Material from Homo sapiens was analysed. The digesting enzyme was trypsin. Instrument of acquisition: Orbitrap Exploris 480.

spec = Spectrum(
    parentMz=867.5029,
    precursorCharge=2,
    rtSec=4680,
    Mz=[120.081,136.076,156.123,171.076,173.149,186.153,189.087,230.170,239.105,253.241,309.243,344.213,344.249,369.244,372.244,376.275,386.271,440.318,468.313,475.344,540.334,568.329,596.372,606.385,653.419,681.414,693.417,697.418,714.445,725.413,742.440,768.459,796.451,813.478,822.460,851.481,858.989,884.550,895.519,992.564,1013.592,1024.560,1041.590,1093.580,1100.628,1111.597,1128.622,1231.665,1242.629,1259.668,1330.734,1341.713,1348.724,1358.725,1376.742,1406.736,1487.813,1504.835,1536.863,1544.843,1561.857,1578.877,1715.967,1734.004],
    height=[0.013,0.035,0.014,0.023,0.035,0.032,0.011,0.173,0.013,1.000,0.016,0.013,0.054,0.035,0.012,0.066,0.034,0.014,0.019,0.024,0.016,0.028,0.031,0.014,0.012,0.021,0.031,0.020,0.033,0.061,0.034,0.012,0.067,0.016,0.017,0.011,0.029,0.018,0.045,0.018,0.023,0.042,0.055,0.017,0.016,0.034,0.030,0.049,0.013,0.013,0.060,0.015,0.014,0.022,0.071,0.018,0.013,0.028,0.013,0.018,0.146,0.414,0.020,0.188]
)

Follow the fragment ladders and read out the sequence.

The precursor's neutral mass is 1732.991 Da, given m/z 867.5029 and charge 2+.

The y-ion series, read from the C-terminus, with a start of 19.018 (water plus a proton):
y1 376.275: +357.257 = K(+229.16)
y2 475.344: +99.069 = V
y3 606.385: +131.041 = M
y4 693.417: +87.032 = S
y5 822.460: +129.043 = E
y7 992.564: +170.104 = possibly A + V, or G + L/I
y? 1348.724: +356.160 = a stretch that the mass alone does not identify
Gap from the last y ion to MH+: 385.27 = R with the terminal +229.16

b ions: N-terminus first, starting mass one proton (1.007):
b1 386.271: +385.264 = R with the terminal +229.16
b? 742.440: +356.169 = a stretch that the mass alone does not identify
b? 813.478: +71.038 = A
b? 1041.590: +228.112 = possibly D + L/I, or E + V, or M + P
b? 1128.622: +87.032 = S
b? 1259.668: +131.046 = M
b? 1358.725: +99.057 = V
Taking water and the last b ion from MH+ leaves 357.26 = K(+229.16)

From b 813.478, y 822.460 and the neutral mass: 99.07 = V

These steps get as far as [TMT6plex]-R{356.169}AVESMVK[TMT6plex], leaving the gaps open.

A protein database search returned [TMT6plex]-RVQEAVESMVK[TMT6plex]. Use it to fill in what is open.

- VQE: calculated 356.170, observed 356.169
Total: 1732.991 Da calculated, 1732.991 Da from the precursor.

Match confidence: firm, 99%
Interpreted peaks: {"y1 +K[TMT6plex]": 376.275, "y2 +V": 475.344, "y3 +M": 606.385, "y4 +S": 693.417, "y5 +E": 822.460, "y7 +AV": 992.564, "y10 +VQE": 1348.724, "b1 +[TMT6plex]-R": 386.271, "b4 +VQE": 742.440, "b5 +A": 813.478, "b7 +VE": 1041.590, "b8 +S": 1128.622, "b9 +M": 1259.668, "b10 +V": 1358.725, "y9-H2O": 1231.665, "y10-H2O": 1330.734, "b2-NH3": 468.313, "b3-NH3": 596.372, "b4-NH3": 725.413, "b5-NH3": 796.451, "b6-NH3": 895.519, "b7-NH3": 1024.560, "b8-NH3": 1111.597, "b9-NH3": 1242.629, "b10-NH3": 1341.713, "a4": 714.445, "a7": 1013.592, "a8": 1100.628, "p-NH3(2+)": 858.989, "p": 1734.004, "tag ion": 230.170}